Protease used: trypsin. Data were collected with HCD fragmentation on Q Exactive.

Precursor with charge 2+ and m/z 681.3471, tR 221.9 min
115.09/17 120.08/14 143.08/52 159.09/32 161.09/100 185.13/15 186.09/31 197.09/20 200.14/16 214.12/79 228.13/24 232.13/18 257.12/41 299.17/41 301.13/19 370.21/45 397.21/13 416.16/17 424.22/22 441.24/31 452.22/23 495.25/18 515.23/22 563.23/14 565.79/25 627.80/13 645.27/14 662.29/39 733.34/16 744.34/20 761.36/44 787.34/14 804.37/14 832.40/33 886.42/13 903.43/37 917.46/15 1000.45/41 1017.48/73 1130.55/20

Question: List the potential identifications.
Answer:
  VNWDFVAANLAAA | high, 99%

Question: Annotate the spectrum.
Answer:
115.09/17[none] 120.08/14[imm. F] 143.08/52[y2-H2O] 159.09/32[imm. W] 161.09/100[y2] 185.13/15[int. LA] 186.09/31[int. AN] 197.09/20[b2-NH3] 200.14/16[int. NL-CO] 214.12/79[b2] 228.13/24[int. NL] 232.13/18[y3] 257.12/41[int. AAN] 299.17/41[int. ANL] 301.13/19[int. NW] 370.21/45[int. AANL] 397.21/13[none] 416.16/17[int. NWD] 424.22/22[none] 441.24/31[none] 452.22/23[none] 495.25/18[none] 515.23/22[b4] 563.23/14[int. NWDF] 565.79/25[none] 627.80/13[none] 645.27/14[b5-NH3] 662.29/39[b5] 733.34/16[none] 744.34/20[b6-NH3] 761.36/44[b6] 787.34/14[none] 804.37/14[none] 832.40/33[b7] 886.42/13[b8-NH3] 903.43/37[b8] 917.46/15[none] 1000.45/41[b9-NH3] 1017.48/73[b9] 1130.55/20[b10]